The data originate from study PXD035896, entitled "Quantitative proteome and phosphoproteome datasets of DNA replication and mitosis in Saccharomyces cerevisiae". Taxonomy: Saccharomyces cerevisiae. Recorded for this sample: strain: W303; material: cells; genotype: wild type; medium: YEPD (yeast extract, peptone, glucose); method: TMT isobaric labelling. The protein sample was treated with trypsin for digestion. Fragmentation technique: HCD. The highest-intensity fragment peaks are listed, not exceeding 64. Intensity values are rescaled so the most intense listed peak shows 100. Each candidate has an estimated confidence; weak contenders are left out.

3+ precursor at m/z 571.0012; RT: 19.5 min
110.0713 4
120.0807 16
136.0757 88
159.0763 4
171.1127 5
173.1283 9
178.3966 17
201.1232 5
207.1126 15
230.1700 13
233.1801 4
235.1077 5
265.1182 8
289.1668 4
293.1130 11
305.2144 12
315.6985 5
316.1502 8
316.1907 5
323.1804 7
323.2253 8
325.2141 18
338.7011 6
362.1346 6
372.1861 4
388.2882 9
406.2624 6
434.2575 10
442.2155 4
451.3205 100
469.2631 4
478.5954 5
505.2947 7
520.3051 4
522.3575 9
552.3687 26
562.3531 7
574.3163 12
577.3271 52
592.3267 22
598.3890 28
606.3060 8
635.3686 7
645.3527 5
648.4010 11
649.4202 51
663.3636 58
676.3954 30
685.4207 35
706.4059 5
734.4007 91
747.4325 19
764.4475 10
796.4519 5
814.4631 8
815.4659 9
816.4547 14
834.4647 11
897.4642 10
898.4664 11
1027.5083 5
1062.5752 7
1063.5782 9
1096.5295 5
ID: (tmtpro)-TNGVASLDPTK(tmtpro) (0.99)
Modified residues: a TMTpro tag on the N-terminus and a TMTpro tag on K11
Precursor mass error: +0.5 ppm
From protein: Protein PET117, mitochondrial (PET117, Q02771)
Position in protein: 53-63
Organism: Saccharomyces cerevisiae
Stretches of unproven order: none
Matched peaks:
110.0713 4 ?
120.0807 16 ?
136.0757 88 ?
159.0763 4 ?
171.1127 5 ?
173.1283 9 ?
178.3966 17 ?
201.1232 5 ?
207.1126 15 ?
230.1700 13 ?
233.1801 4 ?
235.1077 5 ?
265.1182 8 ?
289.1668 4 ?
293.1130 11 ?
305.2144 12 cleaved tag
315.6985 5 ?
316.1502 8 internal SLD
316.1907 5 ?
323.1804 7 ?
323.2253 8 ?
325.2141 18 y3++
338.7011 6 ?
362.1346 6 ?
372.1861 4 ?
388.2882 9 ?
406.2624 6 b1
434.2575 10 ?
442.2155 4 ?
451.3205 100 y1
469.2631 4 ?
478.5954 5 ?
505.2947 7 ?
520.3051 4 b2
522.3575 9 ?
552.3687 26 y2
562.3531 7 ?
574.3163 12 ?
577.3271 52 b3
592.3267 22 ?
598.3890 28 ?
606.3060 8 ?
635.3686 7 ?
645.3527 5 ?
648.4010 11 a4
649.4202 51 y3
663.3636 58 ?
676.3954 30 b4
685.4207 35 ?
706.4059 5 ?
734.4007 91 ?
747.4325 19 b5
764.4475 10 y4
796.4519 5 ?
814.4631 8 ?
815.4659 9 ?
816.4547 14 b6-H2O
834.4647 11 b6
897.4642 10 ?
898.4664 11 ?
1027.5083 5 ?
1062.5752 7 b8
1063.5782 9 b8 M+1
1096.5295 5 ?